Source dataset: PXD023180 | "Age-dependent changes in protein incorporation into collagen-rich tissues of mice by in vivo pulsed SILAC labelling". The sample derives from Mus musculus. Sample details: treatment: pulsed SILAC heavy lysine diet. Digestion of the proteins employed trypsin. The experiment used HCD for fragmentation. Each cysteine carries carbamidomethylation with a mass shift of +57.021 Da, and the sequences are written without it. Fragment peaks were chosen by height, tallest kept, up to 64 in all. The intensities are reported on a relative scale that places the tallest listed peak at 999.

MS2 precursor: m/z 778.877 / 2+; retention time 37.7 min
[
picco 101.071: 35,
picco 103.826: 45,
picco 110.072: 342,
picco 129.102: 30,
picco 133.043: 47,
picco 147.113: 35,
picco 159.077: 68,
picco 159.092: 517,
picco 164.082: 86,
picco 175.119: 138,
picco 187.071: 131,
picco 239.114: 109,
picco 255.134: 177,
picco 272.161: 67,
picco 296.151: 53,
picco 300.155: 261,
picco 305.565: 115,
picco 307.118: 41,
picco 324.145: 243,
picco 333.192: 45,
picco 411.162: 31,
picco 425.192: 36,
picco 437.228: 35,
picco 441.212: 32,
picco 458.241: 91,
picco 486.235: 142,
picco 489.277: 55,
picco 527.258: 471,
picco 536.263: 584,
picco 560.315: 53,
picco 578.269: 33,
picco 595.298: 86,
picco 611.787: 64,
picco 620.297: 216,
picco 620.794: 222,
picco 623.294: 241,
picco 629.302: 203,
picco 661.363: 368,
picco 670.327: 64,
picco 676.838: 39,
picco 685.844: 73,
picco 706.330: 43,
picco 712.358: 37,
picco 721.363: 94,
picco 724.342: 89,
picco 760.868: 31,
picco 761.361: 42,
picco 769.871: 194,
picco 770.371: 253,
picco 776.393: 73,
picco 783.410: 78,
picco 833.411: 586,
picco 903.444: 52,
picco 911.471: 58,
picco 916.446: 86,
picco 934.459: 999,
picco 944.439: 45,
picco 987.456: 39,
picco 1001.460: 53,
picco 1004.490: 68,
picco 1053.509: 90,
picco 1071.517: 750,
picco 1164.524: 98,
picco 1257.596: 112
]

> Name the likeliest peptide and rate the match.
{"N[Deamidated]ALWHTGDTASQVR": 0.99}

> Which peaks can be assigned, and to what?
  175.119 y1
  489.277 y4
  560.315 y5
  661.363 y6
  776.393 y7
  833.411 y8
  934.459 y9
  1071.517 y10
  536.263 y10^2
  1257.596 y11
  629.302 y11^2
  685.844 y12^2
  721.363 y13^2
  187.071 b2
  300.155 b3
  486.235 b4
  623.294 b5
  724.342 b6
  916.446 y9-H2O
  1053.509 y10-H2O
  527.258 y10-H2O^2
  620.297 y11-H2O^2
  620.794 y11-NH3^2
  676.838 y12-H2O^2
  712.358 y13-H2O^2
  706.330 b6-H2O
  159.077 a2
  272.161 a3
  458.241 a4
  595.298 a5
  769.871 precursor-H2O^2
  239.114 int(HT)
  296.151 int(WH-CO)
  324.145 int(WH)
  411.162 int(HTGD)
  425.192 int(WHT)
  437.228 int(LWH)
  101.071 imm Q
  110.072 imm H
  159.092 imm W
  770.371 precursor-H2O^2 M+1

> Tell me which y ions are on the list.
y1, y4, y5, y6, y7, y8, y9, y10, y11, y12 and y13.

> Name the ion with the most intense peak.
m/z 934.459 is labelled y9, which refers to the last 9 residues (TGDTASQVR), charge 1+.